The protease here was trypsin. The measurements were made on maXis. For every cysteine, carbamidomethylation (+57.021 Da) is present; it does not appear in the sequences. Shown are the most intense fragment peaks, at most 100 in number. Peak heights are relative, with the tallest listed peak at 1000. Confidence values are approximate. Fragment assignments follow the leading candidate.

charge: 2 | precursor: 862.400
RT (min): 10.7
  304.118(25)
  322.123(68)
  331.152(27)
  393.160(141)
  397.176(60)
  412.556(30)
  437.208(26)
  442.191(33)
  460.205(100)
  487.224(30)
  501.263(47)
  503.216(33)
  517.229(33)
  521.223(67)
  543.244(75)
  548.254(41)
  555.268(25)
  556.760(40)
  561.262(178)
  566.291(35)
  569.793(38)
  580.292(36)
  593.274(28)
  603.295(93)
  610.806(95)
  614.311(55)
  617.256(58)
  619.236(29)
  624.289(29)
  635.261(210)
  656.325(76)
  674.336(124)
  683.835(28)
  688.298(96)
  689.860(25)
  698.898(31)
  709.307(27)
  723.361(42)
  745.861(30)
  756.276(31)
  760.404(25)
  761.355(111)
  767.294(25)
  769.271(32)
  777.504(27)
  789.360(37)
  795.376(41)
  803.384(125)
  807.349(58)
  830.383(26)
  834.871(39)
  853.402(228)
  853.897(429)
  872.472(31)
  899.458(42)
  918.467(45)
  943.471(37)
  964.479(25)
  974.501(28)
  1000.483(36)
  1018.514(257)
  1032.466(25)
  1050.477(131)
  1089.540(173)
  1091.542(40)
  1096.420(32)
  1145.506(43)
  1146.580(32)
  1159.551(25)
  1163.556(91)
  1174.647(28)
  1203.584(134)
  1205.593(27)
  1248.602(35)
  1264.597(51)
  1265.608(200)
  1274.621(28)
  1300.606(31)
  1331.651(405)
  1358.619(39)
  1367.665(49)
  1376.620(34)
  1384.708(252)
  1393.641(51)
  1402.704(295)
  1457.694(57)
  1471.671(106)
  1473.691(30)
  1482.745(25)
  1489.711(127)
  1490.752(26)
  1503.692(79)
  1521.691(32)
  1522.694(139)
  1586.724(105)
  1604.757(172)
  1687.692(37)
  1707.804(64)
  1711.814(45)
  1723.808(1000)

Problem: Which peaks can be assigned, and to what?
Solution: 304.118: y3-H2O | 322.123: y3 | 393.160: y4 | 442.191: b4-H2O | 460.205: b4 | 503.216: y5-H2O | 517.229: y10-NH3^2+ | 521.223: y5 | 543.244: b5-H2O | 561.262: b5 | 617.256: y6-H2O | 624.289: y12-NH3^2+ | 635.261: y6 | 656.325: b6-H2O | 674.336: b6 | 688.298: y7-H2O | 761.355: y14^2+ | 789.360: b7 | 807.349: y8 | 853.402: parent-H2O^2+ | 853.897: parent-NH3^2+ | 899.458: b8-H2O | 1000.483: b9-H2O | 1018.514: b9 | 1032.466: y10-H2O | 1050.477: y10 | 1089.540: b10 | 1163.556: y11 | 1203.584: b11 | 1264.597: y12 | 1331.651: b12 | 1376.620: y13-NH3 | 1393.641: y13 | 1402.704: b13 | 1489.711: b14 | 1503.692: y14-H2O | 1521.691: y14 | 1586.724: b15-H2O | 1604.757: b15 | 1723.808: parent

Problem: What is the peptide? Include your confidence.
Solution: {"TTQETIDKTANQASDT": 0.99}